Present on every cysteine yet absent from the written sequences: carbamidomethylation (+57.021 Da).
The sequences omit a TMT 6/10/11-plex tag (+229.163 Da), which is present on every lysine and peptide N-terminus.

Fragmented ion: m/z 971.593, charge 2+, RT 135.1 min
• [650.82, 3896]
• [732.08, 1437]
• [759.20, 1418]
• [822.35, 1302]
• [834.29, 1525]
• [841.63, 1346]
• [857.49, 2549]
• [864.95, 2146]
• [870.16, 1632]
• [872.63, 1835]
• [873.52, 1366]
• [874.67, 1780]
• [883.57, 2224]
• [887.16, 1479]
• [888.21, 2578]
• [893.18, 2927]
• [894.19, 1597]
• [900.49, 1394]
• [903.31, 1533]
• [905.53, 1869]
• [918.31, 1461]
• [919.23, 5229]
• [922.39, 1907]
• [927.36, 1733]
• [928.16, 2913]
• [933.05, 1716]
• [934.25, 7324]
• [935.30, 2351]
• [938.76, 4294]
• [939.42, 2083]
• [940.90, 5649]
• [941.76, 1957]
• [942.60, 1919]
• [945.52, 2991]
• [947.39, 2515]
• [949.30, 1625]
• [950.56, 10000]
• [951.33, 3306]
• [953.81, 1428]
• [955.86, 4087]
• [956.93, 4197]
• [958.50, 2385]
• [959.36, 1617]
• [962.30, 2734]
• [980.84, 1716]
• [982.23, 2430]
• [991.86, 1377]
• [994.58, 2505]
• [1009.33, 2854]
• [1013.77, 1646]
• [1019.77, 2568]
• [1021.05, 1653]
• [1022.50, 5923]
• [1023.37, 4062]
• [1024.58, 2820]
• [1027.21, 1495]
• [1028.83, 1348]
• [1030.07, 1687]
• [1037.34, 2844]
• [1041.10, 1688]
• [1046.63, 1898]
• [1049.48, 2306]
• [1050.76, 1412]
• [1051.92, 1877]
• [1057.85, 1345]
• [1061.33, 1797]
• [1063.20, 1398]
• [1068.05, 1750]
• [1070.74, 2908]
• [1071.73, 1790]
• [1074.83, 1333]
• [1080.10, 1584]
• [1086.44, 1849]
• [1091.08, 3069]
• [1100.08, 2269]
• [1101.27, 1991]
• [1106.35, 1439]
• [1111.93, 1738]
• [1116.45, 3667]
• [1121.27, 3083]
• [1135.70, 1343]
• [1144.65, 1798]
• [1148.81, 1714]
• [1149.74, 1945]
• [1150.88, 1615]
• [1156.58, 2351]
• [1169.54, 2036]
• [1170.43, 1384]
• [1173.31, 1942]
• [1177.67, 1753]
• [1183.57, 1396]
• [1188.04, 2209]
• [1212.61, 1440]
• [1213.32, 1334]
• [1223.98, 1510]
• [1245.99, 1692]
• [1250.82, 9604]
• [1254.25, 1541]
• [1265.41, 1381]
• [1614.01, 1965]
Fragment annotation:
y6 874.67
y8 1070.74
y12 2+ 759.20
y13 1614.01
b6 872.63
y8 isotope 1071.73
Peptide matches:
1. VPTTLMPVNTVALK (prob. 0.90)
Mods: only the fixed ones; Calculated mass: 1941.1739 Da; Matched intensity: 5%; Backbone bonds with an ion: 4 of 13; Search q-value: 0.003

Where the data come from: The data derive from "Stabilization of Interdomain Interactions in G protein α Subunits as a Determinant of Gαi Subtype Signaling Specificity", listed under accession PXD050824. The sample was sourced from Homo sapiens. Digestion of the proteins employed trypsin. These are CID spectra acquired on Orbitrap Fusion. Fragment tolerance: 0.5 m/z.